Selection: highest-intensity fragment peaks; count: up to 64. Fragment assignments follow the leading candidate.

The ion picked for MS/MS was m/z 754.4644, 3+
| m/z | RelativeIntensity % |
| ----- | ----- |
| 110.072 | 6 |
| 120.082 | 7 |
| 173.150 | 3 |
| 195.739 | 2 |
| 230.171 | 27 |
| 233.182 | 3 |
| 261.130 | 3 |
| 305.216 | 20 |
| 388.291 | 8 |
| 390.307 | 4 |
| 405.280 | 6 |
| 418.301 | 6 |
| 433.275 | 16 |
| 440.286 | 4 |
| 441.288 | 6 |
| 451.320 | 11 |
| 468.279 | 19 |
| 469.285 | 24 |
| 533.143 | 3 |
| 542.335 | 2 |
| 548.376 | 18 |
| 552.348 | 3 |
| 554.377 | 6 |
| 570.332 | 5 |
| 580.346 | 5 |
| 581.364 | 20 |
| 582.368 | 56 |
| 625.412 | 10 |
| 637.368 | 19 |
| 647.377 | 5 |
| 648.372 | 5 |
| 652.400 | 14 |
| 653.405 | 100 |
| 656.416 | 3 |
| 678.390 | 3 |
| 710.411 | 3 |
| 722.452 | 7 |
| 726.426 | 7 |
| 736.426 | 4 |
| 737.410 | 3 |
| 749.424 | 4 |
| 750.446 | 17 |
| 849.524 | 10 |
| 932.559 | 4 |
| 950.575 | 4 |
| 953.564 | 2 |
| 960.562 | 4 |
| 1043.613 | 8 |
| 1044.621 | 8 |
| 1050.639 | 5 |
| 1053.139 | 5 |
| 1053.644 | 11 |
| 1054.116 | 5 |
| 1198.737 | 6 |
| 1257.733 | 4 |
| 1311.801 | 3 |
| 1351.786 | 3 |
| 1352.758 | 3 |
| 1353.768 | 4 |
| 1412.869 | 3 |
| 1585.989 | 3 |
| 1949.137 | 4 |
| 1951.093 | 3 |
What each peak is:
| m/z | ion |
|---|---|
| 120.082 | imm F |
| 305.216 | cleaved tag |
| 405.280 | a1 |
| 433.275 | b1 |
| 451.320 | y1 |
| 552.348 | a2 |
| 580.346 | b2 |
| 637.368 | b3 |
| 656.416 | y6++ |
| 722.452 | a4 |
| 750.446 | b4 |
| 849.524 | b5 |
| 932.559 | b6-H2O |
| 950.575 | b6 |
| 1198.737 | y5 |
| 1412.869 | y7 |
Suggested sequence: (+304.21)-QFGIVTIGEEK(+304.21)K(+304.21)
Estimated confidence: 99%
Modifications: a TMTpro tag on the N-terminus, a TMTpro tag on K11 and a TMTpro tag on K12; Formula: C85[13C]21H176N18[15N]6O28; Bonds covered: 8 of 11; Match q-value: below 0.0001; Source protein: Neuronal membrane glycoprotein M6-a (Gpm6a, P35802); Species: Mus musculus; Observed mass: 2260.371 Da; Order not shown by the fragments: G8-K11

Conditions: Organism of origin: Mus musculus. The protease used was trypsin. The peptides were measured on Orbitrap Fusion Lumos.